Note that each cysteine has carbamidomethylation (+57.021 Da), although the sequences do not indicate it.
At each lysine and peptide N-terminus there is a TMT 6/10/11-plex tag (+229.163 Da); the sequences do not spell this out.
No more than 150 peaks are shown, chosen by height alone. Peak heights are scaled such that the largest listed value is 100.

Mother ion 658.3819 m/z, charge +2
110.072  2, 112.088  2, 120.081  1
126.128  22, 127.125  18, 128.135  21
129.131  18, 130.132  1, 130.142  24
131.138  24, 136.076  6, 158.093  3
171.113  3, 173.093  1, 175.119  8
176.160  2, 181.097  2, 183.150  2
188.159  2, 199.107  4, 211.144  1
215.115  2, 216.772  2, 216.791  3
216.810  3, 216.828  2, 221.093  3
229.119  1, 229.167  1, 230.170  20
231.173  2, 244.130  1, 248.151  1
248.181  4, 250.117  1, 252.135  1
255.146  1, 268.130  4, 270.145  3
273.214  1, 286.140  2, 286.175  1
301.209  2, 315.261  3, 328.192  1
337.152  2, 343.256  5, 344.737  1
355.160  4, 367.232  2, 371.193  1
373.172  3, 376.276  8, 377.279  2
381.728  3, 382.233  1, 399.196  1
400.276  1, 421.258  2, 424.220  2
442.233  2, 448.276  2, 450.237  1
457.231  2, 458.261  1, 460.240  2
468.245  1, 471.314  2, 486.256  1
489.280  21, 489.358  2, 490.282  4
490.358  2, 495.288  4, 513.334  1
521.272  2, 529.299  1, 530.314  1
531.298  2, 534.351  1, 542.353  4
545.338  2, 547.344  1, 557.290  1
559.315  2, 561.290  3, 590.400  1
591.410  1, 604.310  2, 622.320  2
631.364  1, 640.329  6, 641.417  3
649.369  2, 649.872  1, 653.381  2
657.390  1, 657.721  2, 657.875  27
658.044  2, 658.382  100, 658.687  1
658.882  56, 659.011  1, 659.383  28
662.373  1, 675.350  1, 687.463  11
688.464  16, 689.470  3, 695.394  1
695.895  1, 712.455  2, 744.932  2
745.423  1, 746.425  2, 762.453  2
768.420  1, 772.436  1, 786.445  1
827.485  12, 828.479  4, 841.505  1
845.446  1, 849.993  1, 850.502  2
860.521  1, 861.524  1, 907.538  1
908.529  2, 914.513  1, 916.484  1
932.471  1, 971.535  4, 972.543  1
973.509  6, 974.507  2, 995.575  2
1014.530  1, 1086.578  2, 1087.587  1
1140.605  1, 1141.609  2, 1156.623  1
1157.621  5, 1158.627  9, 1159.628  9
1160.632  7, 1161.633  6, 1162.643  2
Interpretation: LGAAVADSGIGR
Chance of being right: 99%
Explained intensity: 61%
Bonds covered: 10 of 11
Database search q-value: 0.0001
Matched peaks: 658.382 [prec^2]; 658.882 [prec^2+i]; 659.383 [prec^2+2i]; 131.138 [reporter]; 130.142 [reporter]; 126.128 [reporter]; 489.280 [y5]; 128.135 [reporter]; 230.170 [cleaved tag]; 127.125 [reporter]; 129.131 [reporter]; 827.485 [b7]; 175.119 [y1]; 973.509 [y11]; 343.256 [b1]; 490.282 [y5+i]; 542.353 [b4]; 971.535 [b9]; 315.261 [a1]; 641.417 [b5]; 158.093 [y1-NH3]; 373.172 [int VADS]; 471.314 [b3]; 974.507 [y11+i]; 112.088 [R-NH3 immonium]; 215.115 [y2-NH3]; 649.369 [prec-H2O^2]; 231.173 [cleaved tag+i]; 286.140 [int VAD]; 604.310 [y6]; 712.455 [b6]; 916.484 [y10]; 400.276 [b2]; 914.513 [b8]; 675.350 [y7]; 130.132 [reporter]; 845.446 [y9]; 649.872 [prec-H2O^2+i]; 450.237 [y10-NH3^2]; 972.543 [b9+i]; 328.192 [y3-NH3]

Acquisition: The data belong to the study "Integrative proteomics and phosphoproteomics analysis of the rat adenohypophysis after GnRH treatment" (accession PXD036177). The sample was taken from Rattus norvegicus. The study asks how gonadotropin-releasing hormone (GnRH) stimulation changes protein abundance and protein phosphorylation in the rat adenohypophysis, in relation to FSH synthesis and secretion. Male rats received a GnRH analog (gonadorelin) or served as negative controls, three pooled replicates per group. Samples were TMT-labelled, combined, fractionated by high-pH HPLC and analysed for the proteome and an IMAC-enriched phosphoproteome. Sample details: material: adenohypophysis; multiplexed conditions: negative control and GnRH (gonadorelin) treated. Digestion enzyme: trypsin. MS instrument: Q Exactive HF | fragmentation: HCD.